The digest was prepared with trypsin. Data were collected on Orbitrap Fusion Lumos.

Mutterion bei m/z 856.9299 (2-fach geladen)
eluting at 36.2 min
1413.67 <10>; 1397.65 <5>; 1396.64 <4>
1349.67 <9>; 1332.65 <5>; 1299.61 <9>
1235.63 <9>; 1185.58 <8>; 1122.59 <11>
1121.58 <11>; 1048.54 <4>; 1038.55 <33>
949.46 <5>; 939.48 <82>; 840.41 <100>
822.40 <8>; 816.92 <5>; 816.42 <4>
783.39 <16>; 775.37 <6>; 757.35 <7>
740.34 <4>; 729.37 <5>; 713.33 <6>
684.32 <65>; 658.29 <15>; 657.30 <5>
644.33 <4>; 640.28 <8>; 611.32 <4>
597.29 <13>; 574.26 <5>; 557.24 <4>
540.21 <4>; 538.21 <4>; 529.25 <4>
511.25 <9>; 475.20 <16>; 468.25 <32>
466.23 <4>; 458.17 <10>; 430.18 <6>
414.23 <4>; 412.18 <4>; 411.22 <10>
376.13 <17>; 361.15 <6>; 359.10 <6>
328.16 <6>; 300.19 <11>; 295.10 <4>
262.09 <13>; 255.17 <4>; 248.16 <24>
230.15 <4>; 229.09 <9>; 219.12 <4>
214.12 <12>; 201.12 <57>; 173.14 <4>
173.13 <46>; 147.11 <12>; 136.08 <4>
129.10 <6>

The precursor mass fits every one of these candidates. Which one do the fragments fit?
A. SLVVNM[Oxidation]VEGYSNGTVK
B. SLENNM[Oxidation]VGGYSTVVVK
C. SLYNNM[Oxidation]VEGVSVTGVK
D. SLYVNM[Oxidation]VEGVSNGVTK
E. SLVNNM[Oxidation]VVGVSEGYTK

Answer: E, SLVNNM[Oxidation]VVGVSEGYTK. How many b and y ions match? 4 for A, 2 for B, 5 for C, 4 for D and 16 for E.

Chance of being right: 0.99
Peak labels: 129.10 y1-H2O, 136.08 imm. Y, 147.11 y1, 173.13 a2, 201.12 b2, 214.12 internal VN, 229.09 internal NN, 230.15 y2-H2O, 248.16 y2, 262.09 internal NM[Oxidation], 300.19 b3, 328.16 internal VNN, 361.15 internal NM[Oxidation]V, 376.13 internal NNM[Oxidation], 411.22 y3, 414.23 b4, 468.25 y4, 475.20 internal VNNM[Oxidation], 511.25 b5-NH3, 597.29 y5, 611.32 b6-CH4SO, 657.30 b6-H2O, 658.29 b6-NH3, 684.32 y6, 757.35 b7-NH3, 783.39 y7, 822.40 y8-H2O, 840.41 y8, 939.48 y9, 1038.55 y10, 1121.58 y11-CH4SO, 1122.59 y11-CH4SO isotope, 1185.58 y11, 1235.63 y12-CH4SO, 1299.61 y12, 1349.67 y13-CH4SO, 1396.64 y13-NH3, 1397.65 y13-NH3 isotope, 1413.67 y13